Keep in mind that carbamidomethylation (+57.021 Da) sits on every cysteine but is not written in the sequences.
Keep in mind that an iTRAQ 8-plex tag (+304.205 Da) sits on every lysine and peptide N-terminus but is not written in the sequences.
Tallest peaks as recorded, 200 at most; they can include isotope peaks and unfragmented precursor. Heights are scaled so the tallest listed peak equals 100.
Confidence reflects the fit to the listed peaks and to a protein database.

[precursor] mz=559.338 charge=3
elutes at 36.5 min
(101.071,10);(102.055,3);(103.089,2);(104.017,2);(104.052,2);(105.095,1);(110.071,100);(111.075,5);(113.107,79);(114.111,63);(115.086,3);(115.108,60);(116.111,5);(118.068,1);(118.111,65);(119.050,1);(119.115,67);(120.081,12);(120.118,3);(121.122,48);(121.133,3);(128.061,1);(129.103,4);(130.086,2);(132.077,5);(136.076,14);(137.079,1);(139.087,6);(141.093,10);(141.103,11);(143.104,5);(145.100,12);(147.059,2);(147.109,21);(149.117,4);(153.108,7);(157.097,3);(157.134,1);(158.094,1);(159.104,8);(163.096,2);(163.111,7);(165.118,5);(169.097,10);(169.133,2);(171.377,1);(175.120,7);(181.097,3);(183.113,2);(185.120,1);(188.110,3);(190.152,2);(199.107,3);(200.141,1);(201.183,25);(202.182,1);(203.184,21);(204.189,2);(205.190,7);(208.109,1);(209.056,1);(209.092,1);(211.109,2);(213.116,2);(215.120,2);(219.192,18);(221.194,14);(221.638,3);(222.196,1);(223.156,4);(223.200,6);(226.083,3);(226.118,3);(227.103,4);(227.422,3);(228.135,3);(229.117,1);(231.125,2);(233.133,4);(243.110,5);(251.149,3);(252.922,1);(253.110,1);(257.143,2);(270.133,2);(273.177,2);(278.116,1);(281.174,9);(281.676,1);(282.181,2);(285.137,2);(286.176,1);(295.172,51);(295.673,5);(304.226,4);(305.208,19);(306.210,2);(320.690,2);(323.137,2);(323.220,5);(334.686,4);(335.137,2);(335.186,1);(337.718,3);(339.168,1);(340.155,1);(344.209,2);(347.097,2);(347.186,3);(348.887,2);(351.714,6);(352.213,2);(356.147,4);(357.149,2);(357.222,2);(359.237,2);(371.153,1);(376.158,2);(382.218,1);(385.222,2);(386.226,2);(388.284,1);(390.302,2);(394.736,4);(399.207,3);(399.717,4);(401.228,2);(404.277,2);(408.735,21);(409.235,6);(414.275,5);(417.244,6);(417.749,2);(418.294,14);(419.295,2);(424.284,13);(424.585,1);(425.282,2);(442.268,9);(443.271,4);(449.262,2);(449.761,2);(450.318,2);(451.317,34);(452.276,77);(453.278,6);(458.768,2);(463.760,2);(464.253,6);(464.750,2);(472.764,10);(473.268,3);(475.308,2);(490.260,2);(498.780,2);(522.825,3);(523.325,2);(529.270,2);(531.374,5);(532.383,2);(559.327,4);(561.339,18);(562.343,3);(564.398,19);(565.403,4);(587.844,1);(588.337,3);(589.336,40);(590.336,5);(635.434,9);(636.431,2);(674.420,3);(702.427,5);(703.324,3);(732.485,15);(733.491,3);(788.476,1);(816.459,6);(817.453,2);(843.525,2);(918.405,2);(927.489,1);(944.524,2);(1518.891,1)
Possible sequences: {"FHINQPALK": 0.99}
PTMs: only the fixed ones | Elemental formula: C64[13C]14H126N20[15N]2O18 | Theoretical neutral mass: 1675.0031 Da | Matched intensity: 66% | Cleavages seen: 8 of 8 | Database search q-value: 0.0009 | Observed mass: 1674.992 Da
Fragment annotation: 101.071 -> immonium Q, 110.071 -> immonium H, 111.075 -> immonium H isotope, 113.107 -> reporter, 114.111 -> reporter, 115.108 -> reporter, 116.111 -> reporter, 118.111 -> reporter, 119.115 -> reporter, 120.118 -> reporter, 121.122 -> reporter, 141.103 -> internal-PA-CO, 169.097 -> internal-PA, 223.156 -> internal-HI-CO, 226.118 -> internal-QP, 228.135 -> internal-IN, 251.149 -> internal-HI, 282.181 -> internal-PAL, 295.172 -> b2^2, 295.673 -> b2^2 isotope, 305.208 -> intact tag, 306.210 -> intact tag isotope, 351.714 -> b3^2, 352.213 -> b3^2 isotope, 408.735 -> b4^2, 409.235 -> b4^2 isotope, 424.284 -> a1, 451.317 -> y1, 452.276 -> b1, 453.278 -> b1 isotope, 463.760 -> b5-H2O^2, 464.253 -> b5-NH3^2, 464.750 -> b5-NH3^2 isotope, 472.764 -> b5^2, 473.268 -> b5^2 isotope, 561.339 -> a2, 562.343 -> a2 isotope, 564.398 -> y2, 565.403 -> y2 isotope, 589.336 -> b2, 590.336 -> b2 isotope, 635.434 -> y3, 674.420 -> a3, 702.427 -> b3, 732.485 -> y4, 733.491 -> y4 isotope, 816.459 -> b4, 843.525 -> y5-NH3, 927.489 -> b5-NH3, 944.524 -> b5

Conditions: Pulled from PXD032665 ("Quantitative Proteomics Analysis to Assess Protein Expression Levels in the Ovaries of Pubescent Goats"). The sample analysed here came from Capra hircus. Recorded for this sample: strain: Anhui white goat; material: ovary; itraq mix: prepubertal and pubertal ovaries. Peptides were produced with trypsin as the protease. Which instrument? Q Exactive HF.